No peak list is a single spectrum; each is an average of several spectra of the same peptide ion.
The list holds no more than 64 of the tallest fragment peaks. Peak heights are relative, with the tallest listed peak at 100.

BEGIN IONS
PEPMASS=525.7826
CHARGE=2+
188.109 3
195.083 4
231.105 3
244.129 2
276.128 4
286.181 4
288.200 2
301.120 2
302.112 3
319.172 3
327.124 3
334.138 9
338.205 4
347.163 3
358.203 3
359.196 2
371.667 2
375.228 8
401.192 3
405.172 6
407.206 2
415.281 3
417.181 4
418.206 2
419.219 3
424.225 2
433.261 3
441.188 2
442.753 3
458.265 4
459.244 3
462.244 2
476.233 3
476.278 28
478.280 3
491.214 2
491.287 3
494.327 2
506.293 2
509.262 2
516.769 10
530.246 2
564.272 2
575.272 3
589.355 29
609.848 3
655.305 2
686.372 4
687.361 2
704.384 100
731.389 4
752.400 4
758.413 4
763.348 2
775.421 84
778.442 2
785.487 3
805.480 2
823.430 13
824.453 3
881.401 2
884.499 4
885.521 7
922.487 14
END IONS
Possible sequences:
1. GAFAN(+0.98)ITSLR 0.99
PTMs: deamidation on N5; Elemental formula: C46H75N13O15; Order taken from the database: G1-A2, L9-R10
Identified fragments: b3 (276.13); y5-H2O(2+) (286.18); y2 (288.20); a4 (319.17); int FAN(+0.98) (334.14); b4 (347.16); y3-NH3 (358.20); y3 (375.23); int AN(+0.98)IT (401.19); int AFAN(+0.98) (405.17); y4-H2O (458.27); y4-NH3 (459.24); y4 (476.28); p-H2O(2+) (516.77); b6 (575.27); y5 (589.36); y6-H2O (686.37); y6-NH3 (687.36); y6 (704.38); b8 (763.35); y7 (775.42); y8 (922.49)

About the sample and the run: The sample was sourced from Zea mays. Acquired with CID fragmentation.